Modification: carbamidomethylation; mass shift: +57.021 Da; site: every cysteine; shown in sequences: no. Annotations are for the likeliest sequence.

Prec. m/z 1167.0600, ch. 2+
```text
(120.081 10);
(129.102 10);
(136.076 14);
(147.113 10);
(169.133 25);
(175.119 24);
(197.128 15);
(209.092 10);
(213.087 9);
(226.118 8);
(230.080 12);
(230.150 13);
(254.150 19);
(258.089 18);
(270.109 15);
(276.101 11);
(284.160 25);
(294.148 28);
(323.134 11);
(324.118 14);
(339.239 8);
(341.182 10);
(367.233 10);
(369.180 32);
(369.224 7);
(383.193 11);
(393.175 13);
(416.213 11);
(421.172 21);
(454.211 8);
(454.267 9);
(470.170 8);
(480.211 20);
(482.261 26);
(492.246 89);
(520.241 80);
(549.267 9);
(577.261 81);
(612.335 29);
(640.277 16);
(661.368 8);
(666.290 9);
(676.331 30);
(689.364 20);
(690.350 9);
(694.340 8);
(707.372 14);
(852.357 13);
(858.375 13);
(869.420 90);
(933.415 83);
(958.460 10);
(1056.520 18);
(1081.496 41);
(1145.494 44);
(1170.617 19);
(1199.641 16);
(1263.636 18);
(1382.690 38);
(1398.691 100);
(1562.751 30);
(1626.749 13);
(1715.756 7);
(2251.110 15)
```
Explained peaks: y_1 +K = 147.113, y_2 +M(+15.99) = 294.148, y_4 +AD = 480.211, y_6 +PV = 676.331, y_8 +PC = 933.415, y_10 +PD = 1145.494, y_15 = 1626.749, b_2 +QP = 226.118, b_7 = 707.372, y_1-H2O = 129.102, y_2-CH4SO = 230.150, y_4-CH4SO = 416.213, y_6-CH4SO = 612.335, y_8-CH4SO = 869.420, y_10-CH4SO = 1081.496, y_15-CH4SO = 1562.751, b_2-NH3 = 209.092, b_3-H2O = 323.134, b_3-NH3 = 324.118, b_4-NH3 = 421.172, b_5-NH3 = 520.241, b_6-NH3 = 577.261, b_7-H2O = 689.364, b_7-NH3 = 690.350, b_10-H2O = 958.460, b_12-H2O = 1170.617, b_14-H2O = 1382.690, internal-PVG = 254.150, internal-PGD = 270.109, internal-PVGL = 367.233, internal-LPGD = 383.193, internal-PCPV = 454.211, internal-PDPC = 470.170, internal-PGDVI = 482.261, internal-PCPVAD = 640.277, internal-PDPCPV = 666.290
Assignment: QPDPVGLPGDVIPDPCPVADM(+15.99)K (0.90)
Formula: C101H161N25O34S2; Monoisotopic mass: 2332.1079 Da; Precursor mass error: -1.1 ppm; Share of listed intensity explained: 62%; Observed mass: 2332.105 Da

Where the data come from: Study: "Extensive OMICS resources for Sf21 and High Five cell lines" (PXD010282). Species in the dataset: Spodoptera frugiperda and Trichoplusia ni. Sample details: strain: Sf21; material: cells; extract: tryptic peptides, high pH reversed-phase prefractionated; method: MaxQuant Andromeda peak list, HCD FTMS. Protease used: trypsin. Fragment m/z values are singly charged equivalents where a charge could be assigned, and as recorded otherwise.